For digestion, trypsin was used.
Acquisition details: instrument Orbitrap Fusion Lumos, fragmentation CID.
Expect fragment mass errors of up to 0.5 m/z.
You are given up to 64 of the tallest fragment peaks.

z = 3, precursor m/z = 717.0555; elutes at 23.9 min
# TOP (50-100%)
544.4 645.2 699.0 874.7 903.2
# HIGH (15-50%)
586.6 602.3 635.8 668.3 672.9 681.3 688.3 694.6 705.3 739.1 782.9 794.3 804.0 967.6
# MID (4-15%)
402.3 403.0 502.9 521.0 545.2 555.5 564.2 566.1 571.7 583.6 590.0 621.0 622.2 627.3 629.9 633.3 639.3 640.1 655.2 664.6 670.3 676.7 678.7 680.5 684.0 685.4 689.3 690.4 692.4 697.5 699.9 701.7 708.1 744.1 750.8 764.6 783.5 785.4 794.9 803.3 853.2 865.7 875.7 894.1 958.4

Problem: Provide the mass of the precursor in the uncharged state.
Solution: 2148.145 Da, found by subtracting 1.00728 from the m/z and multiplying the difference by 3.

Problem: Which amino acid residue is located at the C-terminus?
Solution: Lysine, K.

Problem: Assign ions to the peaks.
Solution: y14++ 903.2, y8++ 645.2, y13++ 874.7, y3 544.4, y15++ 967.6, y14+++ 602.3, y10++ 739.1, y9++ or y16+++ 688.3, y6++ 566.1, b14++ 803.3, y3 isotope 545.2, b7-H2O 655.2, b4 402.3

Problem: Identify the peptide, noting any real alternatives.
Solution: SQEGPSSTSGTTQK[TMT6plex]PAK[TMT6plex] (prob. 99%)

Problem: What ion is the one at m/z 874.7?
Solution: The ion y13++ gives the peak at m/z 874.7; it corresponds to the last 13 residues (PSSTSGTTQKPAK), charge 2+.

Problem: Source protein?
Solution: Rho GTPase-activating protein 31 (ARHGAP31, Q2M1Z3), residues 1232 to 1248.